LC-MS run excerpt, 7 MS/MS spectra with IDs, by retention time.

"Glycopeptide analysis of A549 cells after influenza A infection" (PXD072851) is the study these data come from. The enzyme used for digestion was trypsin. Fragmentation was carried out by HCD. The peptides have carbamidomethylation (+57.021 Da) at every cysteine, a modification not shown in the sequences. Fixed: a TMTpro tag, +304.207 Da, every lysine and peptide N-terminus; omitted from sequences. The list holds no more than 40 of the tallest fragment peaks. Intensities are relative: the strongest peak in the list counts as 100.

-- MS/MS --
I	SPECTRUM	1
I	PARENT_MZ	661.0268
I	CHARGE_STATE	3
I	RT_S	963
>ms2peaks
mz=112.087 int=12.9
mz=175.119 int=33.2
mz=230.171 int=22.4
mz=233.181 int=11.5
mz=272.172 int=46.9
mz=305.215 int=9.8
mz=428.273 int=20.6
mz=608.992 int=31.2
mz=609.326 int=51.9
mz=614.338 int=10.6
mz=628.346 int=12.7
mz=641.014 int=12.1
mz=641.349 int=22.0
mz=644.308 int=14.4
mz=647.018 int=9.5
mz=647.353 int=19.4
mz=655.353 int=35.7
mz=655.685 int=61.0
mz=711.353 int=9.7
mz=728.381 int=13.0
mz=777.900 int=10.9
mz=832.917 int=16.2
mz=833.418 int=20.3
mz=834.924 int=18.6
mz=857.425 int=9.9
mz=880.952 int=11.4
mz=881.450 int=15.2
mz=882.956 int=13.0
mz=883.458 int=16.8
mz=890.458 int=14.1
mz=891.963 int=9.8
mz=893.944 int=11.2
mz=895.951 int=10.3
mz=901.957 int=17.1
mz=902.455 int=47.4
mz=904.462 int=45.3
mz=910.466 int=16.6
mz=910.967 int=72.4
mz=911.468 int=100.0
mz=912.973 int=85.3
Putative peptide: KEEEENGERPR (confident)
Mods: only the fixed ones
Cleavages seen: 6 of 10
From protein: PHD finger protein 14 (PHF14, O94880)
Residues: 102-112
Order not fixed by the main ion series: K1-E4, G7-E8
Explained peaks:
655.685 → precursor-NH3+++ 13C
272.172 → y2
655.353 → precursor-NH3+++
175.119 → y1
428.273 → y3
728.381 → y6
112.087 → immonium R-NH3
614.338 → y5
857.425 → y7
305.215 → tag ion
711.353 → y6-NH3

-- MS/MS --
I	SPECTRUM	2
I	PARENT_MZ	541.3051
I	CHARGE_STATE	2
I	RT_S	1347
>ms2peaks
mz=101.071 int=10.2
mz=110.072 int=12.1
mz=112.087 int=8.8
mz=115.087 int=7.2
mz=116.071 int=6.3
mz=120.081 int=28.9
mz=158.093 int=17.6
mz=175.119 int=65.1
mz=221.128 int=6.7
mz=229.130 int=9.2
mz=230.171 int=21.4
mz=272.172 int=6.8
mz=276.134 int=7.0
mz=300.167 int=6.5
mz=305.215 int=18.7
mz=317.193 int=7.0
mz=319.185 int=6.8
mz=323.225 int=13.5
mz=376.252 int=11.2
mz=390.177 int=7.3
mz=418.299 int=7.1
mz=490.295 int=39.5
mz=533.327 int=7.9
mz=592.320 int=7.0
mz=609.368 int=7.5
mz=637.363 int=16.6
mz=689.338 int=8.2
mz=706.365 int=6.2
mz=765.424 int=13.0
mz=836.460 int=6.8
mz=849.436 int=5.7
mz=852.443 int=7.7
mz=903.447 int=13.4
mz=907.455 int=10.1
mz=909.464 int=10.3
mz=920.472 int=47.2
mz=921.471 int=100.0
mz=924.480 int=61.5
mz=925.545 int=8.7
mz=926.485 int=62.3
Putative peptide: ANFQAAR (fairly confident)
Mods: only the fixed ones
Cleavages seen: 6 of 6
From protein: Vezatin (VEZT, Q9HBM0)
Residues: 268-274
Order not fixed by the main ion series: none
Explained peaks:
175.119 → y1
490.295 → b2
120.081 → immonium F
305.215 → tag ion
158.093 → y1-NH3
637.363 → b3
765.424 → b4
376.252 → b1
101.071 → immonium Q
229.130 → y2-NH3
112.087 → immonium R-NH3
689.338 → y6-NH3
609.368 → a3
390.177 → int(NFQ)
317.193 → y3
592.320 → y5
836.460 → b5
300.167 → y3-NH3
706.365 → y6

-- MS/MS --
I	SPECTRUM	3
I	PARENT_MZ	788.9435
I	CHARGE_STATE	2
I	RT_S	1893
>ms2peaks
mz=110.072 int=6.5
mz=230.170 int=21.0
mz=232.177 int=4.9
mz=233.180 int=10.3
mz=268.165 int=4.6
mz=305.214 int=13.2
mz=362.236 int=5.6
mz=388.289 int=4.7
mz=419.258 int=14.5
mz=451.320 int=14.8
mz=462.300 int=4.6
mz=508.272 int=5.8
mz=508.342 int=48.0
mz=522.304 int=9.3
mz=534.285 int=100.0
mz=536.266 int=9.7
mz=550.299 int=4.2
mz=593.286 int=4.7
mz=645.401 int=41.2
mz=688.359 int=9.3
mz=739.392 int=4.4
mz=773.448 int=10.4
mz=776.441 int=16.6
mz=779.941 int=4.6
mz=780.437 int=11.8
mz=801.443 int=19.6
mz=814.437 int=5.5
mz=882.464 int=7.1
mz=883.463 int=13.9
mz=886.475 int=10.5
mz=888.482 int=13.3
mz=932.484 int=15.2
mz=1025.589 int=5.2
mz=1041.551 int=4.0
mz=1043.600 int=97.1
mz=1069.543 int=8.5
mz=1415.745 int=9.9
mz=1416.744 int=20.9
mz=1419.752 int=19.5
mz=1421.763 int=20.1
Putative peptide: GGDPGLMHGK (confident)
Mods: only the fixed ones
Cleavages seen: 8 of 9
From protein: Retinol dehydrogenase 14 (RDH14, Q9HBH5)
Residues: 35-44
Order not fixed by the main ion series: P4-G5
Explained peaks:
534.285 → b3
1043.600 → y7
508.342 → y2
645.401 → y3
801.443 → b6
776.441 → y4
932.484 → b7
451.320 → y1
419.258 → b2
305.214 → tag ion
780.437 → precursor-NH3++
773.448 → a6
536.266 → int(PGLMH)
522.304 → y7++
688.359 → b5
1069.543 → b8
110.072 → immonium H
362.236 → b1
593.286 → int(PGLMHG)
779.941 → precursor-H2O++
268.165 → int(PGL)
1041.551 → a8

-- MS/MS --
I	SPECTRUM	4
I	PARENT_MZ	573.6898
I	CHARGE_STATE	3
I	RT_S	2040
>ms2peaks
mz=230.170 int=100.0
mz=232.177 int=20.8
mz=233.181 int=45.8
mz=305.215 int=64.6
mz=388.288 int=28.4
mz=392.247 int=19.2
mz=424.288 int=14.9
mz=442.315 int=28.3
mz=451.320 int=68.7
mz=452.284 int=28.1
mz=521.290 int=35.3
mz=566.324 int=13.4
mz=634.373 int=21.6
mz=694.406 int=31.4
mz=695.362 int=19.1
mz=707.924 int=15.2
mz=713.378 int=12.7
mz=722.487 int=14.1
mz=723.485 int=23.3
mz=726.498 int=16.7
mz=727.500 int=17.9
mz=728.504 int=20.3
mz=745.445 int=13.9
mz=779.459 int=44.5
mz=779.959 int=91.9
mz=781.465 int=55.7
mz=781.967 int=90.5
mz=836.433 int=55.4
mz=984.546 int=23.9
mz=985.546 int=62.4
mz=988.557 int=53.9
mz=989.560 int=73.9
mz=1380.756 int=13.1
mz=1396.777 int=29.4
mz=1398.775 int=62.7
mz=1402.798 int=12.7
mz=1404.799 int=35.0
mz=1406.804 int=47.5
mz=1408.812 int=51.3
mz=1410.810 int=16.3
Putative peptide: SELSDKK (confident)
Mods: only the fixed ones
Cleavages seen: 5 of 6
From protein: Unconventional myosin-Ic (MYO1C, O00159)
Residues: 589-595
Order not fixed by the main ion series: S4-D5
Explained peaks:
451.320 → y1
305.215 → tag ion
836.433 → b5
521.290 → b2
442.315 → y2++
634.373 → b3
392.247 → b1

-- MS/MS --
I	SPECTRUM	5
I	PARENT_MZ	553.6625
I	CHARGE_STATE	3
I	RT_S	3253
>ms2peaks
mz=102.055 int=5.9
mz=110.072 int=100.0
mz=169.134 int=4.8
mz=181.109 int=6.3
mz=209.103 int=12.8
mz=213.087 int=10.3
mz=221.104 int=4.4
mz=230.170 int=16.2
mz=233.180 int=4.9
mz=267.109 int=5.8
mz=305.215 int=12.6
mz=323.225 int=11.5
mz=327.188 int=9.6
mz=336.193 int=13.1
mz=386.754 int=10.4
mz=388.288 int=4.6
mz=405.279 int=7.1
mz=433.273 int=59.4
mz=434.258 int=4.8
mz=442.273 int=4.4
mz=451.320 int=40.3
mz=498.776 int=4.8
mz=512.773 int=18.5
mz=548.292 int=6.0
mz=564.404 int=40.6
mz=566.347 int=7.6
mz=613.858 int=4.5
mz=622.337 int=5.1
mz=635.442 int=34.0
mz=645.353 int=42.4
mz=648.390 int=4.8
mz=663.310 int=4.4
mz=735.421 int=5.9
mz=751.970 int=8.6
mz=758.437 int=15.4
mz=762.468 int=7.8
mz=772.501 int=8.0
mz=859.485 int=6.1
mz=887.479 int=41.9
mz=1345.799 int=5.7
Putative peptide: QPDLEHALK (confident)
Mods: only the fixed ones
Cleavages seen: 7 of 8
From protein: Ribosome-releasing factor 2, mitochondrial (GFM2, Q969S9)
Residues: 502-510
Order not fixed by the main ion series: P2-D3
Explained peaks:
110.072 → immonium H
433.273 → b1
645.353 → b3
887.479 → b5
564.404 → y2
451.320 → y1
635.442 → y3
512.773 → b6++
758.437 → b4
209.103 → int(HA)
305.215 → tag ion
386.754 → y4++
213.087 → int(PD)
772.501 → y4
405.279 → a1
181.109 → int(HA-CO)
859.485 → a5
548.292 → b7++
102.055 → immonium E
267.109 → int(EH)
613.858 → y8++
663.310 → int(PDLEHA)
442.273 → y5-H2O++

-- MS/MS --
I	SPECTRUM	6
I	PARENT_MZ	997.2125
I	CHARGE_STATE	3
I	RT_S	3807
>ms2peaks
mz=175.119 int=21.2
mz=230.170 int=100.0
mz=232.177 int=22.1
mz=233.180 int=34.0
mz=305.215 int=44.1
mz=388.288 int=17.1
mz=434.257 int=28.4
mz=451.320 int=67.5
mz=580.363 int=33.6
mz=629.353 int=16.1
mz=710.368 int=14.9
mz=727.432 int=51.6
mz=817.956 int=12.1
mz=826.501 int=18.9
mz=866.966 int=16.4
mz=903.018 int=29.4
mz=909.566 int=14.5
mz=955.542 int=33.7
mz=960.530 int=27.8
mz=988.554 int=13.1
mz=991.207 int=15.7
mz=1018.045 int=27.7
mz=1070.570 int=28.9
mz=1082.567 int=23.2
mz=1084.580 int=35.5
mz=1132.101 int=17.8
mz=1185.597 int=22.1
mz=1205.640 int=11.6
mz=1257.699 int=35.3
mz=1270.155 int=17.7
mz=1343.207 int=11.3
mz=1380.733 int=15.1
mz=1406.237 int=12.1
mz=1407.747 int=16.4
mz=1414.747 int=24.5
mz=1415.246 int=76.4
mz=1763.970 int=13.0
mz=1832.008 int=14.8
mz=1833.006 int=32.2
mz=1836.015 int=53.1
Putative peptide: EFEKDKDDDEVFEK (confident)
Mods: only the fixed ones
Cleavages seen: 10 of 13
From protein: Eukaryotic translation initiation factor 4 gamma 1 (EIF4G1, Q04637)
Residues: 850-863
Order not fixed by the main ion series: F2-E3, K4-D5, K6-D7
Explained peaks:
451.320 → y1
727.432 → y3
305.215 → tag ion
1257.699 → b5
955.542 → y5
580.363 → y2
903.018 → b7++
1070.570 → y6
434.257 → b1
960.530 → b8++
1018.045 → b9++
1082.567 → b10++
1185.597 → y7
826.501 → y4
1132.101 → b11++
1270.155 → b13++
866.966 → y9++
629.353 → b5++
991.207 → precursor-H2O+++
710.368 → b3
1205.640 → b12++

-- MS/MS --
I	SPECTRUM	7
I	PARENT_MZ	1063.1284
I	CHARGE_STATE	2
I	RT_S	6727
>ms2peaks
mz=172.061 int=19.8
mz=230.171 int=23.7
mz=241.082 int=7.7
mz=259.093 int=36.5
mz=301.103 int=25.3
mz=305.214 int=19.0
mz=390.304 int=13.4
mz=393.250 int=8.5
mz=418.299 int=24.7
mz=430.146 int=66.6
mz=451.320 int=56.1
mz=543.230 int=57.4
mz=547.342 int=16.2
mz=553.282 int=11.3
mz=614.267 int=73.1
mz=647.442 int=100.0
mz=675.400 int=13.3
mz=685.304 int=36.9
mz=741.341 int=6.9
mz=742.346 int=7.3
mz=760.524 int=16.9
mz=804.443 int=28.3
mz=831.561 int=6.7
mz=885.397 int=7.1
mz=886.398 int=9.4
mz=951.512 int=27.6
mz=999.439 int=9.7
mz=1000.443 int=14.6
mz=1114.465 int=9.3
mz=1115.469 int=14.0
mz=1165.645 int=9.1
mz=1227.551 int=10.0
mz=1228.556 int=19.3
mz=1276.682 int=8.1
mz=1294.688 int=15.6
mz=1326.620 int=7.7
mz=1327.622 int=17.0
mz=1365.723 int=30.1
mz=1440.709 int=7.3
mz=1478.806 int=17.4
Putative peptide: IEQEFLTEALPVK (confident)
Mods: only the fixed ones
Cleavages seen: 10 of 12
From protein: Ribonucleoside-diphosphate reductase subunit M2 (RRM2, P31350)
Residues: 299-311
Order not fixed by the main ion series: L6-T7, P11-V12
Explained peaks:
647.442 → y3
451.320 → y1
1365.723 → b9
804.443 → b4
951.512 → b5
418.299 → b1
305.214 → tag ion
1478.806 → b10
760.524 → y4
547.342 → b2
1294.688 → b8
390.304 → a1
675.400 → b3
1165.645 → b7
1276.682 → b8-H2O
831.561 → y5